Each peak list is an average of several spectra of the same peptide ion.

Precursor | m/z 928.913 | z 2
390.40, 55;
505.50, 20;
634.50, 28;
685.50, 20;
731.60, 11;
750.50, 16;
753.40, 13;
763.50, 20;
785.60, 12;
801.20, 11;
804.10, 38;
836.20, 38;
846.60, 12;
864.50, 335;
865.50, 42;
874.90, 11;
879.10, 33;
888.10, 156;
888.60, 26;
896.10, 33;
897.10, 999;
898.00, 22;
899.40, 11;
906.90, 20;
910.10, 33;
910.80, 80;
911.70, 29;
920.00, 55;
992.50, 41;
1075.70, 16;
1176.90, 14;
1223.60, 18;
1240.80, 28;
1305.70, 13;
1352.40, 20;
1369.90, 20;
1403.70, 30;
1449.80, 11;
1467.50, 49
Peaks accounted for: [(390.40, "y3 +KSR"), (505.50, "y4 +D"), (634.50, "y5 +E"), (763.50, "y6 +E"), (864.50, "y7 +T"), (992.50, "y8 +Q"), (1240.80, "y10 +TM(+15.99)"), (836.20, "y14++"), (1467.50, "b13"), (920.00, "parent-H2O++")]
Proposed peptide: SVTAEETM(+15.99)QTEEDKSR (0.99)
Calculated mass: 1855.8106 Da
From protein: Solute carrier organic anion transporter family member 2A1 (Slco2a1, Q00910)
Position in protein: 289-304

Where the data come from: The analysed material came from Rattus norvegicus. MS2 fragmentation method: CID. Low-resolution MS/MS; allow 0.5 m/z on fragment masses.